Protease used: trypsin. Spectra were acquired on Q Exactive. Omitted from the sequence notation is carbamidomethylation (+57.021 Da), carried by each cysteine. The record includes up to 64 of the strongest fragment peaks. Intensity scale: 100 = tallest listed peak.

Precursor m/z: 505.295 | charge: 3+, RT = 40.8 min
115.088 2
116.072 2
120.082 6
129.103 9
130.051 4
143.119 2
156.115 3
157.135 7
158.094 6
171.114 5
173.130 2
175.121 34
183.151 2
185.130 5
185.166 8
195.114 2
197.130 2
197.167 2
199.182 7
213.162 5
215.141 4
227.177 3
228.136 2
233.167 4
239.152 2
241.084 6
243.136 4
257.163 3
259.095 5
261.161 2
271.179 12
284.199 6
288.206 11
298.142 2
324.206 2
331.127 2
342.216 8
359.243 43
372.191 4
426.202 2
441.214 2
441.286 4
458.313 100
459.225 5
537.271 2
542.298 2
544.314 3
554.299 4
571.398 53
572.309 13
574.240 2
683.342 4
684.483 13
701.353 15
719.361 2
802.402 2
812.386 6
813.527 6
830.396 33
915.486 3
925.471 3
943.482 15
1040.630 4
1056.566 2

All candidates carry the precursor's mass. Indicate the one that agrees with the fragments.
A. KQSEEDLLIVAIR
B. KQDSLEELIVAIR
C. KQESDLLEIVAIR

B, sequence KQDSLEELIVAIR.

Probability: 90%
Explained peaks: 120.082 = b2-18^2 | 143.119 = int(VA-28) | 157.135 = int(AI-28) | 158.094 = y1-17 | 171.114 = int(VA) | 175.121 = y1 | 185.130 = int(AI) | 185.166 = int(IV-28) | 199.182 = int(LI-28) | 213.162 = int(IV) | 215.141 = int(LE-28) | 227.177 = int(LI) | 239.152 = b2-18 | 241.084 = int(EE-18) | 243.136 = int(LE) | 257.163 = b2 | 259.095 = int(EE) | 271.179 = y2-17 | 284.199 = int(IVA) | 288.206 = y2 | 331.127 = int(QDS) | 342.216 = y3-17 | 359.243 = y3 | 372.191 = b3 | 441.214 = b4-18 | 441.286 = y4-17 | 458.313 = y4 | 459.225 = b4 | 544.314 = a5 | 554.299 = b5-18 | 571.398 = y5 | 572.309 = b5 | 683.342 = b6-18 | 684.483 = y6 | 701.353 = b6 | 802.402 = a7 | 812.386 = b7-18 | 813.527 = y7 | 830.396 = b7 | 915.486 = a8 | 925.471 = b8-18 | 943.482 = b8 | 1056.566 = b9